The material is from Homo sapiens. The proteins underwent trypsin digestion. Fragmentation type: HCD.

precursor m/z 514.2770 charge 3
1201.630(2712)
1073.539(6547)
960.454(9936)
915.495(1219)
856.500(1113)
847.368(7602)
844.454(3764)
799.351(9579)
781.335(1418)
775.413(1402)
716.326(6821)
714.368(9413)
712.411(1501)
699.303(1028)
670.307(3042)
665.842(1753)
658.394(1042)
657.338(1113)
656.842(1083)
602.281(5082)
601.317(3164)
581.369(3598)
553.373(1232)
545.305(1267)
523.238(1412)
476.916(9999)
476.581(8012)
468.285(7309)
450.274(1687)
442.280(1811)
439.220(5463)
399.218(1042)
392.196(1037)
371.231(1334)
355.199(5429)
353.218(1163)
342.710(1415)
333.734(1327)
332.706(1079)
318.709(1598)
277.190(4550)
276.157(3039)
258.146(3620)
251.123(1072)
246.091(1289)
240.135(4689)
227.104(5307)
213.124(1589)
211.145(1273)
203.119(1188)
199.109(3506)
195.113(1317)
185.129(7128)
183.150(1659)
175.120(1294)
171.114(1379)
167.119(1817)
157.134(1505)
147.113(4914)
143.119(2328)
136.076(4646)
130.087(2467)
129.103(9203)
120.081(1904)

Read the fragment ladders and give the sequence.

The precursor has m/z 514.2770 and charge 3+, which gives a neutral mass of 1539.809 Da.

y ions: C-terminus first, starting mass water plus a proton (19.018):
y1 147.113: +128.095 = K
y2 276.157: +129.044 = E
y3 439.220: +163.063 = Y
y4 602.281: +163.061 = Y
y5 716.326: +114.045 = N
y6 847.368: +131.042 = M
y7 960.454: +113.086 = L/I
y8 1073.539: +113.085 = L/I
y9 1201.630: +128.091 = K
What is left from the last y ion to MH+: 339.19 = a gap that this step does not resolve

b ions: N-terminus first, starting mass one proton (1.007):
b2 211.145: +210.138 = a gap that may be L/I + P (this step gives no order)
b4 468.285: +257.140 = a gap that may be E + K, or R + T (this step gives no order)
b5 581.369: +113.084 = L/I

Across the two ladders, b 211.145 to the complement of y 1201.630: 129.05 = E

What the steps support is [gap 210.138]EKLLMNYYEK; they leave the rest open. L is written for L/I.

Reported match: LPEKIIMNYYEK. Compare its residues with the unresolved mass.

210.138 Da is LP, whose residues add up to 210.137.
Total: 1539.801 Da calculated, 1539.809 Da from the precursor.

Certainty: 99%
Peak annotations: {"y11^3+ isotope": 476.916, "y7": 960.454, "y11^2+": 714.368, "y1-H2O": 129.103, "y11^3+": 476.581, "y6": 847.368, "b4": 468.285, "y5": 716.326, "y8": 1073.539, "y3": 439.220, "int. PEK": 355.199, "int. PE": 227.104, "y4": 602.281, "y1": 147.113, "imm. Y": 136.076, "y2-H2O": 258.146, "b5": 581.369, "int. PE-CO": 199.109, "y9^2+": 601.317, "y2": 276.157, "y9": 1201.630, "y1-NH3": 130.087, "y10^2+": 665.842, "b4-H2O": 450.274, "a2": 183.150, "int. PEKIIM": 712.411, "int. EKI": 371.231, "int. MN": 246.091, "b2": 211.145, "a5": 553.373, "int. EKI-H2O": 353.218, "y10-H2O^2+ isotope": 657.338, "y10-H2O^2+": 656.842, "y5-NH3": 699.303}